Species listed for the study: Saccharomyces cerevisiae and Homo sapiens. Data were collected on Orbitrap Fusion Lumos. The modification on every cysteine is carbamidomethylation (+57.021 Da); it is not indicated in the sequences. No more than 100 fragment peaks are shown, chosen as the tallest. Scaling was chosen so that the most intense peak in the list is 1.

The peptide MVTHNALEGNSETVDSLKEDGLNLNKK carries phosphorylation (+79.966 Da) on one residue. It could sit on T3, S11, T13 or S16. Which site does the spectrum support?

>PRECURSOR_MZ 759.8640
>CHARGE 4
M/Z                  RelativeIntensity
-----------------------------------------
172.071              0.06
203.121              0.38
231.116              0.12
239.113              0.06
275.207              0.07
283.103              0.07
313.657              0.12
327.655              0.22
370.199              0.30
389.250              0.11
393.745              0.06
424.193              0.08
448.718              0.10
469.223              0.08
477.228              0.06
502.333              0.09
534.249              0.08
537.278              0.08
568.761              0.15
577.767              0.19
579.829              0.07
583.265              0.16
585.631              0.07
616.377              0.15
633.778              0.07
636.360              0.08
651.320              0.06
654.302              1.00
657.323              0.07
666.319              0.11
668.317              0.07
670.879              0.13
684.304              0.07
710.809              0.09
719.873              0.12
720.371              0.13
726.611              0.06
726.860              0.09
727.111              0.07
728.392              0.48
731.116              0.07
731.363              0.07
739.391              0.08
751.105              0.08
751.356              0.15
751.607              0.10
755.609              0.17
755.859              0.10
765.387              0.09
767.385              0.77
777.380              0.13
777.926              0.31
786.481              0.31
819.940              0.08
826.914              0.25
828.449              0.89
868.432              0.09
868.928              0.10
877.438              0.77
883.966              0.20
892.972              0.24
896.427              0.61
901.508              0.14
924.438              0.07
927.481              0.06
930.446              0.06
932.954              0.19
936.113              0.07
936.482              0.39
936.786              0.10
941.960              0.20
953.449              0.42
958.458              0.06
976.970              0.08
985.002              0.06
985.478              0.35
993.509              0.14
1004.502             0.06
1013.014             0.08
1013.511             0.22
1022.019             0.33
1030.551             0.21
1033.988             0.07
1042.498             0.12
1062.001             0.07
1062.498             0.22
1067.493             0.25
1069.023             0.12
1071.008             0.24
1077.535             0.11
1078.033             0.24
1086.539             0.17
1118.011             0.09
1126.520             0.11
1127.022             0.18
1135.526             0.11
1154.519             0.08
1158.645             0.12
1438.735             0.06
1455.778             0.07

S16 fits y12^2 at 719.873, y13^2 at 777.380 and y14^2 at 826.914; the alternative, T13, fails to. y14^2 at 826.914, y15^2 at 877.438 and y16^2 at 941.960: consistent with S16, not with S11. The assignment to S16 agrees with b6 at 654.302, b7 at 767.385 and y15^2 at 877.438, while the assignment to T3 does not. Site assignment: S16 (MVTHNALEGNSETVDS(+79.97)LKEDGLNLNKK).

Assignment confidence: confident
Peak annotations:
b6: 654.302
y15-H3PO4^2: 828.449
y15^2: 877.438
b7: 767.385
b8: 896.427
y13-H3PO4^2: 728.392
b9: 953.449
y17-H3PO4^2: 936.482
a2: 203.121
y17^2: 985.478
y19-H3PO4^2: 1022.019
y7: 786.481
y14-H3PO4^2: 777.926
y14^2: 826.914
b10: 1067.493
y16-H3PO4^2: 892.972
y19^2: 1071.008
b6^2: 327.655
y19-NH3^2: 1062.498
y9: 1030.551
y16^2: 941.960
b11^2: 577.767
y16-H2O^2: 932.954
y20-NH3^2: 1127.022
p-NH3^4: 755.609
y20-H3PO4^2: 1086.539
b5: 583.265
y5: 616.377
b11-H2O^2: 568.761
y18-H3PO4^2: 993.509
y8: 901.508
y12-H3PO4^2: 670.879
y13^2: 777.380
y12^2 13C: 720.371
y12^2: 719.873
y10: 1158.645
b2: 231.116
y18^2: 1042.498
y3: 389.250
y20^2: 1135.526
y20-H2O^2: 1126.520
p-NH3^4 13C: 755.859
y15-NH3^2: 868.928
b8^2: 448.718
y4: 502.333
y15-H2O^2: 868.432
int(THNA): 424.193
a7: 739.391
y17-NH3^2: 976.970
b10^2: 534.249
b4: 469.223
b11: 1154.519
y2: 275.207
b12-NH3^2: 633.778
y19-H2O^2: 1062.001
y10^2: 579.829
y13-H3PO4: 1455.778
y18-NH3^2: 1033.988
y25^3: 936.113
y17^3: 657.323
b13-NH3^2: 684.304
y26^4: 727.111
int(GN): 172.071
b9^2: 477.228
int(TH): 239.113
y7^2: 393.745
y12: 1438.735